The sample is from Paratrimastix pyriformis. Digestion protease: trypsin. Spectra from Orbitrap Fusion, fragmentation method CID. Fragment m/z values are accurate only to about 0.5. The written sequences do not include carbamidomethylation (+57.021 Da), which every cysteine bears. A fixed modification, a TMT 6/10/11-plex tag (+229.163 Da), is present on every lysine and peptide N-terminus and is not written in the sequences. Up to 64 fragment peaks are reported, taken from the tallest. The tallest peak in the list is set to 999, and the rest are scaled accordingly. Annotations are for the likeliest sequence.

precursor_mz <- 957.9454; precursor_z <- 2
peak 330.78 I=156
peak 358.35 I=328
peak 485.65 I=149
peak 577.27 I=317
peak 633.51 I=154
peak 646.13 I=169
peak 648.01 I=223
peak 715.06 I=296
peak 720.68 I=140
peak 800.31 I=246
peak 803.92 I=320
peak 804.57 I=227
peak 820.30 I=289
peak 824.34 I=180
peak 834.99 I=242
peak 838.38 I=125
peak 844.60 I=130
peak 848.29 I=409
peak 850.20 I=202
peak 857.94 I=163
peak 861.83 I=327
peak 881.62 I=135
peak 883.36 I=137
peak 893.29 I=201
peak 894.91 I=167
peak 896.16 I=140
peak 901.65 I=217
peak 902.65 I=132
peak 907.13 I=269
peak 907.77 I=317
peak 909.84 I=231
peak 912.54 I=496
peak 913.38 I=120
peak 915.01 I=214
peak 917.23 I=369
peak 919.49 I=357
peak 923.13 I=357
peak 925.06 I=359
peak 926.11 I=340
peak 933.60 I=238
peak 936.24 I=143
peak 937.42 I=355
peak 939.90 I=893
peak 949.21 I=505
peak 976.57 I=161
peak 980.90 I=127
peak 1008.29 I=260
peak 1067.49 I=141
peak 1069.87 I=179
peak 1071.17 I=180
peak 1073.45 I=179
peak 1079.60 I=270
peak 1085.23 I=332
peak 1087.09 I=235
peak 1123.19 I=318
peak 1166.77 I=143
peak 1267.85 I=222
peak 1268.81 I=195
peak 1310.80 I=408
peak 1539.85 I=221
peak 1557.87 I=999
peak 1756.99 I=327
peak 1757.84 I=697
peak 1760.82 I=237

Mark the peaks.
907.77: y8, 1067.49: y9 +C, 1310.80: y11 +GW, 1557.87: y13 +SC, 358.35: b1 +Q, 848.29: b5, 1079.60: b7 +CA, 1166.77: b8 +S, 1267.85: b9 +T, 1539.85: y13-H2O, 577.27: a3, 949.21: parent-H2O++, 1268.81: b9 13C

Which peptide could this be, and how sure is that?
1. QSCGWCASTLSCLR (0.99)